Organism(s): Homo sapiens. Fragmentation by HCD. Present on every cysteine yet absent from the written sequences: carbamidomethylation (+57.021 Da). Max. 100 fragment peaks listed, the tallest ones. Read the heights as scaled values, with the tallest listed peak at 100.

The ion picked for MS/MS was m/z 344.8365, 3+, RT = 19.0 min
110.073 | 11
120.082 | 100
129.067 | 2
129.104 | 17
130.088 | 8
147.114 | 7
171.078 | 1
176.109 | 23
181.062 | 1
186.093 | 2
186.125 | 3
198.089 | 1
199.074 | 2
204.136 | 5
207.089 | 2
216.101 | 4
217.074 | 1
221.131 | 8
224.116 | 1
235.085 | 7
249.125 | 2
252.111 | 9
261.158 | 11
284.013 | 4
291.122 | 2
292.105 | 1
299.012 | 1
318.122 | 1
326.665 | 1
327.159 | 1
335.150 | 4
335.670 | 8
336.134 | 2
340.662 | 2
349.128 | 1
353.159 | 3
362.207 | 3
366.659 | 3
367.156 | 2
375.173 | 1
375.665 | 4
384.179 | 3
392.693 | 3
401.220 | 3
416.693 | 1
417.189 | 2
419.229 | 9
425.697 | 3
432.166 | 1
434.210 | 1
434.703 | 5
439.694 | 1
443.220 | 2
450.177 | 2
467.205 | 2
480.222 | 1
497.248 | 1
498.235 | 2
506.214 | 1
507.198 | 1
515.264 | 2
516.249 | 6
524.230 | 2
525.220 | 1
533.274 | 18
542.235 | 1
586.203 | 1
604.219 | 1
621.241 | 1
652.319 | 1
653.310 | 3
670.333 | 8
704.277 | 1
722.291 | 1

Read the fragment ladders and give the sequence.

With a charge of 3+, the precursor at m/z 344.8365 amounts to 1031.488 Da as a neutral molecule.

With water plus a proton (19.018) as the starting point, the y ladder from the C-terminus reads:
y1 147.114: +128.096 = K
y2 204.136: +57.022 = G
y3 261.158: +57.022 = G
y4 362.207: +101.049 = T
y5 419.229: +57.022 = G
y6 533.274: +114.045 = N
y7 670.333: +137.059 = H
The gap from the last y ion to the whole peptide (MH+) is 362.16, which corresponds to residues left unassigned

So far the sequence reads [362.16 Da]HNGTGGK, with masses in place of the unread parts.

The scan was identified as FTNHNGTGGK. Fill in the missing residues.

362.16 Da is FTN, whose residues add up to 362.159.
The whole peptide comes to 1031.478 Da, against 1031.488 measured.

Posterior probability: 99%
Interpreted peaks: y1 +K at 147.114 | y2 +G at 204.136 | y3 +G at 261.158 | y4 +T at 362.207 | y5 +G at 419.229 | y6 +N at 533.274 | y7 +H at 670.333 | y7++ at 335.670 | y7+++ at 224.116 | y8++ +N at 392.693 | y9++ +T at 443.220 | b2 +FT at 249.125 | y1-H2O at 129.104 | y1-NH3 at 130.088 | y2-H2O at 186.125 | y5-H2O at 401.220 | y6-H2O at 515.264 | y6-NH3 at 516.249 | y7-H2O at 652.319 | y7-NH3 at 653.310 | y7-H2O++ at 326.665 | y7-NH3++ at 327.159 | y8-NH3++ at 384.179 | y9-H2O++ at 434.210 | y9-NH3++ at 434.703 | a2 at 221.131 | int TN-H2O at 198.089 | int TN at 216.101 | int NH at 252.111 | int TNH-H2O at 335.150 | int TNH at 353.159 | int TNHN at 467.205 | imm H at 110.073 | imm F at 120.082